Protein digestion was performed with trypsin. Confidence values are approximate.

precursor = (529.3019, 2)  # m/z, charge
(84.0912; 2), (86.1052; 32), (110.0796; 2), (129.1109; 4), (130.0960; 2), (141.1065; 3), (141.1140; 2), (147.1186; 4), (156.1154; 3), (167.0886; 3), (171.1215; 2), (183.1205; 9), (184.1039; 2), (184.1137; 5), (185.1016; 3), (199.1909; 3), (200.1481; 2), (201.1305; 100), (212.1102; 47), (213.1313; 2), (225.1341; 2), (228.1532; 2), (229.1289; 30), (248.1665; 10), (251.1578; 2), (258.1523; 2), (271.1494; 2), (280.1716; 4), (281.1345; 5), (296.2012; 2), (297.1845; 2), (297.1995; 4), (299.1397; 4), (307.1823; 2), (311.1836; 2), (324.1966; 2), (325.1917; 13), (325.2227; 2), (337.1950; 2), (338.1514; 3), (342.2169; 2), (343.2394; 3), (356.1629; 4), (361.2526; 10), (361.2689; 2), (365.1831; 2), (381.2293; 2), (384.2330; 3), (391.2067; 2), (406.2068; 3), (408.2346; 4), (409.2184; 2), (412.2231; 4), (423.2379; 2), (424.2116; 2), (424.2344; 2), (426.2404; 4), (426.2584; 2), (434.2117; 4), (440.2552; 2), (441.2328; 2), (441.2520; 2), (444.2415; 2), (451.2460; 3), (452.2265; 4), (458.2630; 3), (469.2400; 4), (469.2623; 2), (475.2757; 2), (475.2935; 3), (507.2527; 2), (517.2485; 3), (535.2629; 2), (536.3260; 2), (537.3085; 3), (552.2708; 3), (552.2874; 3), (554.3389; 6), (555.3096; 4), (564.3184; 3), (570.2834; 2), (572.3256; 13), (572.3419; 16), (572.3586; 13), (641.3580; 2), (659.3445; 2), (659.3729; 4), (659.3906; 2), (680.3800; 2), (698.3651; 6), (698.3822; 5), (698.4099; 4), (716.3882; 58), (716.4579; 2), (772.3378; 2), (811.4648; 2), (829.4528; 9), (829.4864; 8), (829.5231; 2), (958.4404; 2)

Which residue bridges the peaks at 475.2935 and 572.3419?
A residue mass of 97.0528, that of proline (P), matches the observed gap of 97.0484.

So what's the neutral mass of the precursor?
Multiplying (m/z − 1.00728) by 2 gives a neutral mass of 1056.589 Da.

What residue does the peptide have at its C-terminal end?
It is lysine (K).

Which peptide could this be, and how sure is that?
DLIGSPNLTK (confidence 0.99)

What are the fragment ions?
y4: 475.2935
y5: 572.3419
y6: 659.3729
y7: 716.3882
y8: 829.4864
y3-H2O: 343.2394
y4-NH3: 458.2630
y5-H2O: 554.3389
y5-NH3: 555.3096
y6-H2O: 641.3580
y7-H2O: 698.3822
y8-H2O: 811.4648
b3-H2O: 324.1966

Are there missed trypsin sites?
None.

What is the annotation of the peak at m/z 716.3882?
The ion observed at m/z 716.3882 is y7. It represents the last 7 residues (GSPNLTK), charge 1+.

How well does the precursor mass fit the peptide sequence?
By calculation the m/z is 529.2980, which means an error of +7.3 ppm.

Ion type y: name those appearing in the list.
y4, y5, y6, y7 and y8.